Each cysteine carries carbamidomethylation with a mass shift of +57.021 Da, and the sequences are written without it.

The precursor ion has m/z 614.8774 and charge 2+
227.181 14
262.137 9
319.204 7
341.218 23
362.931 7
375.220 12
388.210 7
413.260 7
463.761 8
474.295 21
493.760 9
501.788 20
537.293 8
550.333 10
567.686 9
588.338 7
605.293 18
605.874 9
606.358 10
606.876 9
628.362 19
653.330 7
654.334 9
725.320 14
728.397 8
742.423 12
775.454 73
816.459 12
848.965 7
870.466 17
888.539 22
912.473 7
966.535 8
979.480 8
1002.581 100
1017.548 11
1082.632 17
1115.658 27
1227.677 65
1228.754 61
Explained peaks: 262.137 -> y2 +DK, 375.220 -> y3 +I, 474.295 -> y4 +V, 775.454 -> y6 +SK[+86.0368], 888.539 -> y7 +L, 1002.581 -> y8 +N, 501.788 -> y8++, 1115.658 -> y9 +L, 341.218 -> b3 +LLN, 1082.632 -> b9, 605.874 -> precursor-H2O++, 606.358 -> precursor-NH3++
Suggested sequence: LLNLSK[+86.0368]VIDK (85%); alternatively something else (15%)
Chemical formula: C56H101N13O17; Theoretical neutral mass: 1227.7438 Da; Bonds covered: 8 of 9; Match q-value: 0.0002; Species: Mus musculus; Stretches of unproven order: S5-K6

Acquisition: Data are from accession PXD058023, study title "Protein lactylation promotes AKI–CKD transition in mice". The sample analysed here came from Mus musculus. Digestion: trypsin. Note that the instrument was timsTOF Pro. Note that fragments of known charge are reported as if singly charged.